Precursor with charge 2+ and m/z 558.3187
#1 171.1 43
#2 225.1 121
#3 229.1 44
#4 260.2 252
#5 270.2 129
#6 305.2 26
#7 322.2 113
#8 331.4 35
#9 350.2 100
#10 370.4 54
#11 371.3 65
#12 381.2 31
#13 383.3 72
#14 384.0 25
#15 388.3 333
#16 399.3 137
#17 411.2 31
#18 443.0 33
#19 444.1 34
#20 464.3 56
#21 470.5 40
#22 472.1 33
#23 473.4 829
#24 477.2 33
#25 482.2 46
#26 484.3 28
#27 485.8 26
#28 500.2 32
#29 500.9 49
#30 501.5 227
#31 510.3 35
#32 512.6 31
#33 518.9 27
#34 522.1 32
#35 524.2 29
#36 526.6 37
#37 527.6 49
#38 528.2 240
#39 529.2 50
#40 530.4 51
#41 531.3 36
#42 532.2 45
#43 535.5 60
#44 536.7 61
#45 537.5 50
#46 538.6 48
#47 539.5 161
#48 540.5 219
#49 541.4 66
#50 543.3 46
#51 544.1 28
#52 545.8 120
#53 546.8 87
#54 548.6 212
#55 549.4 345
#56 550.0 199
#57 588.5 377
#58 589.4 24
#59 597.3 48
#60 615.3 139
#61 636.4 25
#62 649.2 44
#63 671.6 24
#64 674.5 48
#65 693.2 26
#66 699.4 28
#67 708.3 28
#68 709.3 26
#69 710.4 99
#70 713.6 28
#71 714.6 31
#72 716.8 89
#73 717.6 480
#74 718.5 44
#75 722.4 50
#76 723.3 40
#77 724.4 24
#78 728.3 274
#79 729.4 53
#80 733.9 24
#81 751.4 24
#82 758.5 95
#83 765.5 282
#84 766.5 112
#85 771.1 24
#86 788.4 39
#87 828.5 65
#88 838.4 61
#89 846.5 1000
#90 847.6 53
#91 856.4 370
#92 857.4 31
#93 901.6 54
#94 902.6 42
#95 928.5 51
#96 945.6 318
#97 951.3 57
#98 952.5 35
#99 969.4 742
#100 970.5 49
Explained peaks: 846.5 y7 | 473.4 y8²⁺ | 969.4 b9 | 717.6 y6 | 588.5 y5 | 856.4 b8 | 549.4 precursor-H2O²⁺ | 388.3 y3 | 945.6 y8 | 728.3 b7 | 260.2 y2 | 528.2 b5 | 501.5 y4 | 615.3 b6 | 399.3 b4 | 270.2 b3 | 710.4 b7-H2O | 838.4 b8-H2O | 847.6 y7 iso1 | 729.4 b7 iso1 | 529.2 b5 iso1 | 970.5 b9 iso1 | 597.3 b6-H2O | 718.5 y6 iso1 | 171.1 b2 | 510.3 b5-H2O | 857.4 b8 iso1 | 381.2 b4-H2O | 699.4 y6-H2O | 589.4 y5 iso1
Best match: GLVEESLQIK (prob. 99%)
Calculated mass: 1114.6234 Da
Backbone bonds with an ion: 8 of 9
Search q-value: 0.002

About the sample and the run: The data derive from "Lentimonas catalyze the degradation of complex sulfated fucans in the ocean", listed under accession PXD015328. Recorded for this sample: organism: Lentimonas sp; material: cells; extract: soluble proteins, in-gel tryptic digest. Peptides were produced with trypsin as the protease. Acquisition: CID on LTQ Orbitrap. Fragment m/z values are accurate only to about 0.5.